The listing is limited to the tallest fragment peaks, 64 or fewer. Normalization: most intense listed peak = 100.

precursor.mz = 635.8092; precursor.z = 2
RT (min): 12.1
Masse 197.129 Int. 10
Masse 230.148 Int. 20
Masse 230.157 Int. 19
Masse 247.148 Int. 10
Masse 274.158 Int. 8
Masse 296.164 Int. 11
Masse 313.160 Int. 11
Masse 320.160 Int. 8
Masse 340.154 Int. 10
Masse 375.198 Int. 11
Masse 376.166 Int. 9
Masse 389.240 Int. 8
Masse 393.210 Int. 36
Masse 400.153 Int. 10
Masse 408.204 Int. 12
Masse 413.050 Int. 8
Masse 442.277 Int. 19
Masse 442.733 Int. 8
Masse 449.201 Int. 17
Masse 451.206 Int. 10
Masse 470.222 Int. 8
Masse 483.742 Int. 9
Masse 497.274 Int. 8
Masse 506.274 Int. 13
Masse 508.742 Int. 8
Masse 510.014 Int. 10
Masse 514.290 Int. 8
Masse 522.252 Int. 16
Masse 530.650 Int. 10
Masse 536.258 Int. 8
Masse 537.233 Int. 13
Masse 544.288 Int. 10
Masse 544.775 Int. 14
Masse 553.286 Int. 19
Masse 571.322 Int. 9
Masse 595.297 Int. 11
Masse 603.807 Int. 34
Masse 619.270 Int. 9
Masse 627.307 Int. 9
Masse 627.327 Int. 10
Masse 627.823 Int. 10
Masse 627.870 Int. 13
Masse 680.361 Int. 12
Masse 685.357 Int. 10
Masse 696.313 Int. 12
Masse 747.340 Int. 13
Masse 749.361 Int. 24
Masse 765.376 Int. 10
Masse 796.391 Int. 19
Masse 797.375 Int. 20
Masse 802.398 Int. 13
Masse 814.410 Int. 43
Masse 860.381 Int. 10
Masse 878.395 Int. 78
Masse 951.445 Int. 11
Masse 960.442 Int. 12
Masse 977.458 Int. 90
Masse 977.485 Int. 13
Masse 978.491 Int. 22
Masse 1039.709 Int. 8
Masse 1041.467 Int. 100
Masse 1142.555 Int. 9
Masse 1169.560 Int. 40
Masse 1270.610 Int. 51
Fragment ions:
b2+	230.148
b3-H2O+	375.198
y3-NH3+	376.166
b3+	393.210
y4-CH4SO+	442.277
y4+	506.274
b4+	522.252
prec-CH4SO++	603.807
b5-NH3+	619.270
prec-NH3++	627.307
y6-CH4SO+	685.357
b6-H2O+	747.340
y6+	749.361
y7-H2O+	860.381
y7+	878.395
y8-CH4SO+	977.458
y8+	1041.467
y9+	1169.560
prec+	1270.610
Hits:
#1 TKYENELAM[Oxidation]R (confident)
PTMs: oxidation on M9
Theoretical neutral mass: 1269.6023 Da
Matched intensity: 52%
Bonds covered: 5 of 9
Measured neutral mass: 1269.604 Da
Order taken from the database: N5-E6, L7-R10

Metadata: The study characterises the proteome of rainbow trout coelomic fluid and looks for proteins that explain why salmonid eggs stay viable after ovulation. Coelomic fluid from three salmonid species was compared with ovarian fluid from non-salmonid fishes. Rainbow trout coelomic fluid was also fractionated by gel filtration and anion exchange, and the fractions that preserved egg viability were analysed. enzyme=trypsin. These spectra were measured on timsTOF Pro.